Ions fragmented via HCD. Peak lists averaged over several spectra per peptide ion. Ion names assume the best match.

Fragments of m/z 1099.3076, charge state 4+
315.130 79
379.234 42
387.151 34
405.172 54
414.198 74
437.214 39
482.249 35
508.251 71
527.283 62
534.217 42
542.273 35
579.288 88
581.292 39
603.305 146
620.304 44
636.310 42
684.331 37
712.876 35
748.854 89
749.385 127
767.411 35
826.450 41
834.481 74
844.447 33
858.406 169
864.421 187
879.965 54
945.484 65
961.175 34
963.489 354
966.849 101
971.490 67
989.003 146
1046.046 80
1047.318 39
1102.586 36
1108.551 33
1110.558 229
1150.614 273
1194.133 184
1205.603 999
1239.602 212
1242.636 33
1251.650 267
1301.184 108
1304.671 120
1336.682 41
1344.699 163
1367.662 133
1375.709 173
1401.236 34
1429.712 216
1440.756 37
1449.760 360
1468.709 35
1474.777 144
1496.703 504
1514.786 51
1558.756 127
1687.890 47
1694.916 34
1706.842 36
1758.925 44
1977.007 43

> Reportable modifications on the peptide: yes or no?
Negative.

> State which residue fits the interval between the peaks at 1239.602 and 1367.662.
Subtraction gives 128.060, which matches the residue mass of glutamine (Q) (128.059).

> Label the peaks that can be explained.
387.151 internal-EQE; 405.172 internal-FEQ; 437.214 b4; 482.249 b10^2+; 508.251 b5; 534.217 internal-FEQE; 542.273 y4; 579.288 b6; 603.305 y11^2+; 620.304 b12^2+; 636.310 b7; 684.331 b13^2+; 748.854 b14^2+; 767.411 y22^3+; 844.447 y16^2+; 858.406 y8; 864.421 b9; 879.965 y17^2+; 945.484 y18^2+; 963.489 b10; 966.849 y28^3+; 971.490 y9; 989.003 y19^2+; 1108.551 y10; 1110.558 b11; 1150.614 y22^2+; 1194.133 y23^2+; 1205.603 y11; 1239.602 b12; 1242.636 y24-H2O^2+; 1251.650 y24^2+; 1301.184 y25^2+; 1304.671 y12; 1344.699 y26^2+; 1367.662 b13; 1375.709 y13; 1401.236 y27^2+; 1440.756 y28-H2O^2+; 1449.760 y28^2+; 1468.709 a14; 1474.777 y14; 1496.703 b14; 1687.890 y16; 1706.842 b16; 1758.925 y17; 1977.007 y19

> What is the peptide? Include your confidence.
GEIHAAGLDVFEQEPLSVDSPLLSMANVVAVPHIGSATHETR 0.99

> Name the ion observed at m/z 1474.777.
The peak at m/z 1474.777 is the ion y14, which here means the last 14 residues (VAVPHIGSATHETR), charge 1+.